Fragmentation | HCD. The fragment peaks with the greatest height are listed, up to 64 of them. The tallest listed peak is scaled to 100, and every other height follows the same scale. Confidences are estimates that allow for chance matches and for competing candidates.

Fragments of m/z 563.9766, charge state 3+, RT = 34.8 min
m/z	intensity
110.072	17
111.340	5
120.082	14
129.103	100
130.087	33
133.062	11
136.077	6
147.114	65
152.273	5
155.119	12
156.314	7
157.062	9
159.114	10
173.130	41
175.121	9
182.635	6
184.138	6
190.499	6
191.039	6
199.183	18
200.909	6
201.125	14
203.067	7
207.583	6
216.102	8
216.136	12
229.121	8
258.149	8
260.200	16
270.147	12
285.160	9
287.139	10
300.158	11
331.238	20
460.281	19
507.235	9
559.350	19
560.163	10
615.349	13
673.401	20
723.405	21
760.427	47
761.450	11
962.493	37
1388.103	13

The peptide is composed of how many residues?
16 residues in total.

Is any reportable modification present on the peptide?
No, nothing to report.

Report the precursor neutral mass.
M = (m/z − 1.00728) × 3 = 1688.908 Da.

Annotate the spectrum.
y1 at 147.114 | y2 at 260.200 | y3 at 331.238 | y4 at 460.281 | y5 at 559.350 | y6 at 673.401 | y7 at 760.427 | y9 at 962.493 | b2 at 201.125 | b6 at 615.349 | y1-H2O at 129.103 | y1-NH3 at 130.087 | a2 at 173.130 | int SD at 203.067 | int SK at 216.136 | int VE at 229.121 | int QAS at 287.139 | int VEA at 300.158

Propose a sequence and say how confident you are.
ISKQASLSDSNVEALK
Match confidence: secure, 99%

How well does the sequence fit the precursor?
Compared with the calculated m/z (563.9721), the error amounts to +8.0 ppm.